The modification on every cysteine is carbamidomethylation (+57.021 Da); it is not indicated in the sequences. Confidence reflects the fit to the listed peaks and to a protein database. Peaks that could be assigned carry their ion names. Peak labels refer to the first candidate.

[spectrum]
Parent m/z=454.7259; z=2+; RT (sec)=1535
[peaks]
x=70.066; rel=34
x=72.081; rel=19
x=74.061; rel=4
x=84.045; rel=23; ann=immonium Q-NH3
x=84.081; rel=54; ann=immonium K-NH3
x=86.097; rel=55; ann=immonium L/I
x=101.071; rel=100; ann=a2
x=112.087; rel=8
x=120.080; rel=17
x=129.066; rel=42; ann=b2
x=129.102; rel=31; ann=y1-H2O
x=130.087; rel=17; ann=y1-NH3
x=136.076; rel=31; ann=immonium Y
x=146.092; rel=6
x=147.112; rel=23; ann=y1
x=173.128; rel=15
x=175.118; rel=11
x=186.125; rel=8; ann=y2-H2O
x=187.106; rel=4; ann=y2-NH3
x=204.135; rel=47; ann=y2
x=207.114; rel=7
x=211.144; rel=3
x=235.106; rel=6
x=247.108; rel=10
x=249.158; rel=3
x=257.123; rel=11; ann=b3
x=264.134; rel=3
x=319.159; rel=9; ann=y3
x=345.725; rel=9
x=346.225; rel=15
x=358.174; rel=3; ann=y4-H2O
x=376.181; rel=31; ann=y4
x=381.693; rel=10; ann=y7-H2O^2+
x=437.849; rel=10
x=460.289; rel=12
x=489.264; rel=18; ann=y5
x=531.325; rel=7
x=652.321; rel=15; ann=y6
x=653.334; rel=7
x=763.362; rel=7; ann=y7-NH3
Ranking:
1. GAQYLGDGK - secure
Modified residues: none; Calculated monoisotopic mass: 907.4399 Da; Precursor error: -3.0 ppm; Explained intensity: 72%; From protein: Replication factor C subunit 2 (RFC2, P40348); Location: 241-249; Observed mass: 907.437 Da; Stretches of unproven order: G1-A2

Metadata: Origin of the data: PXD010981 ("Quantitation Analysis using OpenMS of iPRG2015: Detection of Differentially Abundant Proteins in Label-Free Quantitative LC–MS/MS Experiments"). The sample analysed here came from Saccharomyces cerevisiae. Conditions of this sample: strain: S288c (ATCC 204508); material: tryptic digest of whole cells with spiked-in protein digests; spike-in mixture: sample 1. Protease used: trypsin. The peptide ions were fragmented by HCD; the mass spectrometer was Q Exactive.